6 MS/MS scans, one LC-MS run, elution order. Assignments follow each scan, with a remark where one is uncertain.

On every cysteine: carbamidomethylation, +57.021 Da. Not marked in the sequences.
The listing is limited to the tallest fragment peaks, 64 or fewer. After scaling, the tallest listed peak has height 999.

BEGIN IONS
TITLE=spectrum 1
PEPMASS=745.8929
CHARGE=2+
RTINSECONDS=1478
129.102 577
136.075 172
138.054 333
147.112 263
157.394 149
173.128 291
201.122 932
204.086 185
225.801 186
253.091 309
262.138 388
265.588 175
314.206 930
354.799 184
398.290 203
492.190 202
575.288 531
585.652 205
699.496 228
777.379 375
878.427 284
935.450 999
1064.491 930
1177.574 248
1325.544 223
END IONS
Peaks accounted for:
* 575.288 = y6
* 777.379 = y8 +TT
* 878.427 = y9 +T
* 935.450 = y10 +G
* 1064.491 = y11 +E
* 1177.574 = y12 +I
* 201.122 = b2 +TV
* 314.206 = b3 +L
* 173.128 = a2
Peptide call: TVLIEGTTTGGQASR
Assignment confidence: near certain, 99%
Next best: none
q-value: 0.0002

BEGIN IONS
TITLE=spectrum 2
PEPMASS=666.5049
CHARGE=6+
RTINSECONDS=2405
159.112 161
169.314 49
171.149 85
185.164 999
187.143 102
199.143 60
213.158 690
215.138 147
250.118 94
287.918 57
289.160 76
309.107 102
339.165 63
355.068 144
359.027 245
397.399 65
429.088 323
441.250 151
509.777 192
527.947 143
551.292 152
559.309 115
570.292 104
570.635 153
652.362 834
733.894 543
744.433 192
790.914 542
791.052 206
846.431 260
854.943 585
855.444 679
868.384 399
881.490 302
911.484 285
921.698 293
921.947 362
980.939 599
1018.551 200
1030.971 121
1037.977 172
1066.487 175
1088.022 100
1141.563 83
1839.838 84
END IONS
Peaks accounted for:
* 289.160 = y2 +NR
* 744.433 = y6
* 881.490 = y7 +H
* 441.250 = y7^2+
* 1018.551 = y8 +H
* 509.777 = y8^2+
* 559.309 = y9^2+ +V
* 652.362 = y11^2+ +SV
* 733.894 = y12^2+ +Y
* 790.914 = y13^2+ +N
* 551.292 = y14^3+ +A
* 854.943 = y15^2+ +G
* 911.484 = y16^2+ +L
* 213.158 = b2 +IV
* 846.431 = y15-NH3^2+
* 185.164 = a2
* 171.149 = int. VV-CO
* 187.143 = int. TI-CO
* 199.143 = int. VV
* 215.138 = int. TI
* 855.444 = y15^2+ isotope
Peptide call: IVVTCPHCFNTIGREYPQLGANYSVVHHTQLLNR
Assignment confidence: very likely, 90%
Next best: none
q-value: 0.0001

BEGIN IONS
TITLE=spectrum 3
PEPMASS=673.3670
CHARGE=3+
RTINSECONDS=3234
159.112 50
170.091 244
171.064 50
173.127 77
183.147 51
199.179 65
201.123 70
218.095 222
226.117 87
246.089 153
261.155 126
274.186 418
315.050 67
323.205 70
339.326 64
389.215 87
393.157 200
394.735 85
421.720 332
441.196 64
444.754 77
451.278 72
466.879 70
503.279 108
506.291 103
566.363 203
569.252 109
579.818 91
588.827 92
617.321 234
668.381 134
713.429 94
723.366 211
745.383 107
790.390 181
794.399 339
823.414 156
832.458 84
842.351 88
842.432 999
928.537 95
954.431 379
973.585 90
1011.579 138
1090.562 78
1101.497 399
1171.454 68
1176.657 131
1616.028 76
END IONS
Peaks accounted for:
* 274.186 = y2 +VR
* 389.215 = y3 +D
* 617.321 = y5 +LD
* 745.383 = y6 +Q
* 842.432 = y7 +P
* 421.720 = y7^2+
* 1090.562 = y9 +TF
* 668.381 = b6
* 928.537 = b8 +FL
* 1176.657 = b10 +TF
* 588.827 = b10^2+
* 1011.579 = b9-H2O
* 506.291 = b9-H2O^2+
* 579.818 = b10-H2O^2+
* 226.117 = int. PQ
* 569.252 = int. PQLDD
Peptide call: KLAAHFFLTFPQLDDVR
Assignment confidence: very likely, 90%
Next best: none
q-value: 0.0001

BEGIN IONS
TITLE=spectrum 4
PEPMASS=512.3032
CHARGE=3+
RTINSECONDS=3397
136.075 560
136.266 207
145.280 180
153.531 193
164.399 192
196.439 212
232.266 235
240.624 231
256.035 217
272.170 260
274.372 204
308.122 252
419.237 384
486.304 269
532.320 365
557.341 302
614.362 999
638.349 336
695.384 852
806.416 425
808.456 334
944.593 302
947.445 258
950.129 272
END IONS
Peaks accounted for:
* 272.170 = y2 +PR
* 486.304 = y4 +LT
* 557.341 = y5 +A
* 614.362 = y6 +G
* 638.349 = b6
* 808.456 = b8 +VA
Peptide call: LPADQIVALGALTPR
Assignment confidence: very likely, 90%
Next best: none
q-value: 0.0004

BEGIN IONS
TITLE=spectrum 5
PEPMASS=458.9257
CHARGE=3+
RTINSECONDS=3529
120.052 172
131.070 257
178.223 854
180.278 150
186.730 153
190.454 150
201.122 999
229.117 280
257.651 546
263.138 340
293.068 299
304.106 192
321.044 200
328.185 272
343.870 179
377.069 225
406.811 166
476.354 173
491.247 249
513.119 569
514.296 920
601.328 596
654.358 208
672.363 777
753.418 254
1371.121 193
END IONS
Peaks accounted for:
* 514.296 = y4
* 257.651 = y4^2+
* 601.328 = y5 +S
* 672.363 = y6 +A
* 229.117 = b2 +DI
* 328.185 = b3 +V
* 491.247 = b4 +Y
* 654.358 = y6-H2O
* 753.418 = y7-H2O
* 201.122 = a2
* 263.138 = int. VY
Peptide call: DIVYLVASPLER
Assignment confidence: near certain, 99%
Next best: none
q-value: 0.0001

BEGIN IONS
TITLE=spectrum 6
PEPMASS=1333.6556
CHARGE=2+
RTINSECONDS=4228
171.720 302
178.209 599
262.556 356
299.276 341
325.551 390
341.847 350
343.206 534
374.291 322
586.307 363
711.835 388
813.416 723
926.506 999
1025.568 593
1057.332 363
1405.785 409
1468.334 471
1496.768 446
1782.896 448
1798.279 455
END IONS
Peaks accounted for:
* 343.206 = y3 +APR
* 813.416 = y8
* 926.506 = y9 +I
* 1025.568 = y10 +V
* 1496.768 = y15
Peptide call: WAGQVDDLADVDADAVVIANGIDAPR
Assignment confidence: toss-up, 60%
Next best: none

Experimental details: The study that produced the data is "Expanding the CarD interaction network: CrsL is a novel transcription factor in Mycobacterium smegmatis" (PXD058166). The material is from Mycolicibacterium smegmatis. Sample details: material: cells; genotype: ApeB-FLAG; treatment: anhydrotetracycline induction; dose: 10 ng/mL anhydrotetracycline; time: stationary phase (24 h); medium: Middlebrook 7H9 with 0.2% glycerol and 0.05% Tween 80; extract: anti-FLAG immunoprecipitation eluate. Protease: trypsin. Note that the data were acquired on Orbitrap Fusion Lumos with HCD fragmentation.